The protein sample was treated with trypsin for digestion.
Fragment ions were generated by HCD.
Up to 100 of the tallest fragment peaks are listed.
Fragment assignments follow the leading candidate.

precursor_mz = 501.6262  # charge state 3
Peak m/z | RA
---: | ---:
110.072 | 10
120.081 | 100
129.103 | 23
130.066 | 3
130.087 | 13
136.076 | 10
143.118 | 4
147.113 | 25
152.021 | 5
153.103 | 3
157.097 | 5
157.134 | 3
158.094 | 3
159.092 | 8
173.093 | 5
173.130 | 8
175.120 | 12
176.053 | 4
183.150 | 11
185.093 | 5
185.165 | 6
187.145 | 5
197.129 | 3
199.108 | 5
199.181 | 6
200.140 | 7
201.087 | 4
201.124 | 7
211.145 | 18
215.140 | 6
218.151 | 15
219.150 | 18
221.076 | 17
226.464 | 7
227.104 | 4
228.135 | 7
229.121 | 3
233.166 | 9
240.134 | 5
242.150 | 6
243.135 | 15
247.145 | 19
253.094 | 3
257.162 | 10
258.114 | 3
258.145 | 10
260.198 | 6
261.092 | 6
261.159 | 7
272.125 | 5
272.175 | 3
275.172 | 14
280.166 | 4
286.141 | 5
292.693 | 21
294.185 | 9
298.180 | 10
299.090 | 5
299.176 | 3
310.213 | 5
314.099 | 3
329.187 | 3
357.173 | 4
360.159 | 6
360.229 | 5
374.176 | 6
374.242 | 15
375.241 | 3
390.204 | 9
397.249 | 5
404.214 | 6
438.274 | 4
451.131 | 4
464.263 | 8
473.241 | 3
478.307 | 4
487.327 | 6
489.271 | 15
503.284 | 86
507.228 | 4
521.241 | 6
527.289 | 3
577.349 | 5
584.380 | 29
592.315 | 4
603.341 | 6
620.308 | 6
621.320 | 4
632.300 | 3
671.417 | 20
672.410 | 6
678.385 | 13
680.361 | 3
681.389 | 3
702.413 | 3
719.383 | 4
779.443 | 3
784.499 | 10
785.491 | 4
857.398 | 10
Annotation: 147.113 (y1 +K), 275.172 (y2 +Q), 374.242 (y3 +V), 487.327 (y4 +L), 584.380 (y5 +P), 292.693 (y5^2), 671.417 (y6 +S), 784.499 (y7 +L), 247.145 (b2 +VF), 360.229 (b3 +I), 489.271 (b4 +E), 620.308 (b5 +M), 719.383 (b6 +V), 129.103 (y1-18), 130.087 (y1-17), 257.162 (y2-18), 258.145 (y2-17), 219.150 (a2), 592.315 (a5), 280.166 (int. LSP-18), 298.180 (int. LSP), 310.213 (int. PLV), 360.159 (int. EMV), 374.176 (int. IEM), 390.204 (int. FIE), 397.249 (int. VLSP), 438.274 (int. PLVQ), 473.241 (int. IEMV), 521.241 (int. FIEM), 120.081 (imm F)
Top candidate: VFIEMVLSPLVQK - 99%
Bonds covered: 11 of 12; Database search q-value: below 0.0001; Order taken from the database: V1-F2